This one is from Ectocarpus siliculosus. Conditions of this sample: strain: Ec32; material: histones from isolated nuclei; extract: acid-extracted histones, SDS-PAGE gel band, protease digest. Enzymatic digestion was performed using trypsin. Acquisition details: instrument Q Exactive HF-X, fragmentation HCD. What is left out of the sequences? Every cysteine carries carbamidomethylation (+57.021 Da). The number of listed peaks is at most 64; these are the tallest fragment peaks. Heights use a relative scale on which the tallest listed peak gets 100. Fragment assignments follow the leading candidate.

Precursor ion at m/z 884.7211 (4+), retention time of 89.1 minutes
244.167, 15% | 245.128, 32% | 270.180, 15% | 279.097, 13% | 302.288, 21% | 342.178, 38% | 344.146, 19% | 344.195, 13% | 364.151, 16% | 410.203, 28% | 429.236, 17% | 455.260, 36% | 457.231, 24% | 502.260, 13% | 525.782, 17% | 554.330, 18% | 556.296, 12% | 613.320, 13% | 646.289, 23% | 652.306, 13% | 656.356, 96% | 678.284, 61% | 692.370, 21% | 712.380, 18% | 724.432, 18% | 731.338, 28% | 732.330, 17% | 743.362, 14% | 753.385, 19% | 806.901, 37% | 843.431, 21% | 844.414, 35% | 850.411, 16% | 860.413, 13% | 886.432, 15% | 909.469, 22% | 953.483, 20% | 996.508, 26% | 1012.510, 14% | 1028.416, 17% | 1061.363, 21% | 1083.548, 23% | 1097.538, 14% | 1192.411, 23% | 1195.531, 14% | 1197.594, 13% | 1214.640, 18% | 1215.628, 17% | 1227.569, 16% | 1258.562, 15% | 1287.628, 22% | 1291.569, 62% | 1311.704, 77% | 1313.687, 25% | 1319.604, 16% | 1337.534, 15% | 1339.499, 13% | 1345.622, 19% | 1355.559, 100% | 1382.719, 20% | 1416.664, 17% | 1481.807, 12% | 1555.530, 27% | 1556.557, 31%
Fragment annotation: 270.180 (LVG internal); 344.146 (b3); 344.195 (y9^3+); 429.236 (a4); 457.231 (b4); 556.296 (b5); 613.320 (b6); 656.356 (y12^2+); 712.380 (b7); 1214.640 (y11); 1311.704 (y12); 1382.719 (y13); 1481.807 (y14)
Candidates:
  VDELVGVLNASNITSNTEVVVAPPSVYLHGVSQK (prob. 90%)
PTMs: none | Formula: C156H255N41O52 | Bonds covered: 10 of 33 | Source protein: glyceraldehyde-3-phosphate dehydrogenase (phosphorylating) (TPI/GAP, D7FP79) | Protein positions: 21-54 | Organism: Ectocarpus siliculosus | Residues the ladder does not order: V1-E3, L8-V20, P24-S25, V26-K34
Likely also present: NINIVAVNDPFVPTEYM[+15.9949]NYM[+15.9949]FK, charge 3, m/z 884.42; its peaks: 342.178 (b3); 455.260 (b4); 554.330 (b5); 724.432 (b7); 1028.416 (y7); 1355.559 (y10)